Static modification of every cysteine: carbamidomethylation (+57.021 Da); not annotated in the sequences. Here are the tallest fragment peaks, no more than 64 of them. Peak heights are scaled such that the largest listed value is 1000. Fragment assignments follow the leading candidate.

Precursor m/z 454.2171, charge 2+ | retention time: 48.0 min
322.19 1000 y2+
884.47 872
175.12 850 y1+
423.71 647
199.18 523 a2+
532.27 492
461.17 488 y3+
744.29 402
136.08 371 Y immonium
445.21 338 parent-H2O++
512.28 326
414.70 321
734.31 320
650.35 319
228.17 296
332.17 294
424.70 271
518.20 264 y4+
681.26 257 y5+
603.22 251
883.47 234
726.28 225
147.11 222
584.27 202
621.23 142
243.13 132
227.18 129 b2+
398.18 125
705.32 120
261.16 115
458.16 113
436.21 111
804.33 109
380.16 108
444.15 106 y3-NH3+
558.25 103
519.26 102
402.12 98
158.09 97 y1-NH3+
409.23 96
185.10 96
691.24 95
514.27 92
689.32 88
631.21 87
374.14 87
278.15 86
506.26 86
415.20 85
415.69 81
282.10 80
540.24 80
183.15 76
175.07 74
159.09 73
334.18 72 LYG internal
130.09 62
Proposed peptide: ILYGDFR and an aluminium ion in place of three protons (+23.958 Da), position not fixed by the fragments - probable, 90%

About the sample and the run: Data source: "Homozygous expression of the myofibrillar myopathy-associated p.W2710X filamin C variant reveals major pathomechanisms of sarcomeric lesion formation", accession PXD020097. The biological source of the sample is Mus musculus. The sample: material: soleus muscle fiber sarcoplasm, laser-microdissected; extract: tryptic digest. The protein sample was treated with trypsin for digestion. Note that the instrument was Q Exactive.